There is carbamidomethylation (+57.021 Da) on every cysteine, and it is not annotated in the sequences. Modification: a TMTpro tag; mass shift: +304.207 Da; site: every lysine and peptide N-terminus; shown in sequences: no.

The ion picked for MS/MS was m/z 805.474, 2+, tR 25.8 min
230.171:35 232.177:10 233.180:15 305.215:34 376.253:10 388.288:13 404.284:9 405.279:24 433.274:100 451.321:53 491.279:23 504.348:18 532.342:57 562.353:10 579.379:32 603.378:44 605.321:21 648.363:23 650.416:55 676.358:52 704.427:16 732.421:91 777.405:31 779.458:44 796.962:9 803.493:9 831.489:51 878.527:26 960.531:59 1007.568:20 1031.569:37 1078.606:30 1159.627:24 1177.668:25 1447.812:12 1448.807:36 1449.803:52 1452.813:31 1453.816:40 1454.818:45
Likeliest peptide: QVAEVEAQK
Confidence: 99%
Modified residues: only the fixed ones
Formula: C58[13C]14H122N14[15N]4O22
Intensity explained: 65%
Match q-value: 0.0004
From protein: Golgin subfamily A member 4 (GOLGA4, Q13439)
Neutral mass: 1608.933 Da
Assigned peaks: 305.215 (intact tag), 405.279 (a(1)), 433.274 (b(1)), 451.321 (y(1)), 504.348 (a(2)), 532.342 (b(2)), 562.353 (y(2)-NH3), 579.379 (y(2)), 603.378 (b(3)), 650.416 (y(3)), 704.427 (a(4)), 732.421 (b(4)), 779.458 (y(4)), 796.962 (p-NH3++), 803.493 (a(5)), 831.489 (b(5)), 878.527 (y(5)), 960.531 (b(6)), 1007.568 (y(6)), 1031.569 (b(7)), 1078.606 (y(7)), 1159.627 (b(8)), 1177.668 (y(8))

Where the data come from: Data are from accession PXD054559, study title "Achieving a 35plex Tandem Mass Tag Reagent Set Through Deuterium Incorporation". The sample comes from Homo sapiens. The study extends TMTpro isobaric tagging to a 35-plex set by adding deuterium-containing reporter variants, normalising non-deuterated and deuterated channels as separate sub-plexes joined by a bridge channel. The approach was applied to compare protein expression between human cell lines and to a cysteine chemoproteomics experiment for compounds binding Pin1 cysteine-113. Conditions of this sample: material: cells. enzyme=trypsin. The technique used to fragment the peptides was HCD.